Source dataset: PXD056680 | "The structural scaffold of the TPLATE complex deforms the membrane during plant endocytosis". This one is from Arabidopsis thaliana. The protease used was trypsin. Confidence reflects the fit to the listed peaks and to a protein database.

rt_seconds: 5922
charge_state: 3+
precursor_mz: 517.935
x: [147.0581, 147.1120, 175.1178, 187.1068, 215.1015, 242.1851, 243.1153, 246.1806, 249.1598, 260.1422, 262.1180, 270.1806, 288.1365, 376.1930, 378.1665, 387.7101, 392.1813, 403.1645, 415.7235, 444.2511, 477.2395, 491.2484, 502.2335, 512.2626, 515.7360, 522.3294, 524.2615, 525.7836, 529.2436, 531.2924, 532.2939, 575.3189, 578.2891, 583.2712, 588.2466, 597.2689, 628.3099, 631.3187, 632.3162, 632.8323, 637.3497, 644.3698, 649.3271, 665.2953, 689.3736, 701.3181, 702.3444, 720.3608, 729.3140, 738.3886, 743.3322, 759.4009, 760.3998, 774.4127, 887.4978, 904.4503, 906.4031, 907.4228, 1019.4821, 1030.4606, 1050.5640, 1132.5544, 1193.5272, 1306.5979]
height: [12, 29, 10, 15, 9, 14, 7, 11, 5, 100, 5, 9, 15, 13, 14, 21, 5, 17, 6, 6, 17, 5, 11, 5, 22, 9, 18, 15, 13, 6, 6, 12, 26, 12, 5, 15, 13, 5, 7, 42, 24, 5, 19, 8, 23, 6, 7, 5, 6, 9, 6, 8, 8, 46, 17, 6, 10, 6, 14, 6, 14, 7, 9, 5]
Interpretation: [Carbamyl]-MLDVYIHDYLVK, likely
Explained peaks: [(147.0581, "a1"), (147.1120, "y1"), (187.1068, "int DV-CO"), (215.1015, "int DV"), (246.1806, "y2"), (260.1422, "a2"), (288.1365, "b2"), (378.1665, "int DVY"), (387.7101, "y6++"), (392.1813, "int DYL"), (403.1645, "b3"), (444.2511, "y7++"), (491.2484, "int LDVY"), (502.2335, "b4"), (512.2626, "p-NH3+++"), (515.7360, "b8++"), (522.3294, "y4"), (525.7836, "y8++"), (529.2436, "int YIHD"), (575.3189, "y9++"), (597.2689, "b9++"), (632.8323, "y10++"), (637.3497, "y5"), (665.2953, "b5"), (689.3736, "y11++"), (774.4127, "y6"), (887.4978, "y7"), (1030.4606, "b8"), (1050.5640, "y8"), (1193.5272, "b9"), (1306.5979, "b10")]